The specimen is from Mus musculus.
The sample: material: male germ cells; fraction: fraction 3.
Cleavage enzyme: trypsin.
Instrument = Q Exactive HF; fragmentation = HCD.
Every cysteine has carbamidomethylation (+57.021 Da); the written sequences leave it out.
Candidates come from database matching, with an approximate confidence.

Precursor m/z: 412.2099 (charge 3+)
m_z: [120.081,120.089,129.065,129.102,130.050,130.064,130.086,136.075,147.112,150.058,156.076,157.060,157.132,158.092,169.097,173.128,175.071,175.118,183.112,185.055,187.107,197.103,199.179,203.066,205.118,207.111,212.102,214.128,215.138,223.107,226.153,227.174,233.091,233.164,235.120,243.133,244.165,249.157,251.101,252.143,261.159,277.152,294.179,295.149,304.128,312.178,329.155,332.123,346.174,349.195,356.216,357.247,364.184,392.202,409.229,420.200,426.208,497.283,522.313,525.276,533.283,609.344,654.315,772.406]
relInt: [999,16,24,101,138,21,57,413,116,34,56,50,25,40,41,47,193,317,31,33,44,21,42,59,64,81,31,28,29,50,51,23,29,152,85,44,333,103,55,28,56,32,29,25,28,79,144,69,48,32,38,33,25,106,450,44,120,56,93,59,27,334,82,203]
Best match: DSFLYSLPHR, probability 99%
Modified residues: none; Formula: C57H83N15O16; Calculated mass: 1233.6142 Da; Intensity explained: 65%; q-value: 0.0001; Species: Mus musculus; Neutral mass: 1233.608 Da; Residues whose order the peaks leave open: D1-S2, F3-L4
Peak assignments: y1 = 175.118; y2 = 312.178; y3 = 409.229; y3 2+ = 205.118; y4 = 522.313; y5 = 609.344; y6 = 772.406; b2 = 203.066; y1-NH3 = 158.092; y2-NH3 = 295.149; y3-NH3 = 392.202; b2-H2O = 185.055; b3-H2O = 332.123; a2 = 175.071; internal-YS-CO = 223.107; internal-YS-H2O = 233.091; internal-FL-CO = 233.164; internal-PH = 235.120; internal-LY-CO = 249.157; internal-YS = 251.101; internal-FL = 261.159; internal-LY = 277.152; internal-LYS-H2O = 346.174; internal-LYS = 364.184; immonium F = 120.081; immonium Y = 136.075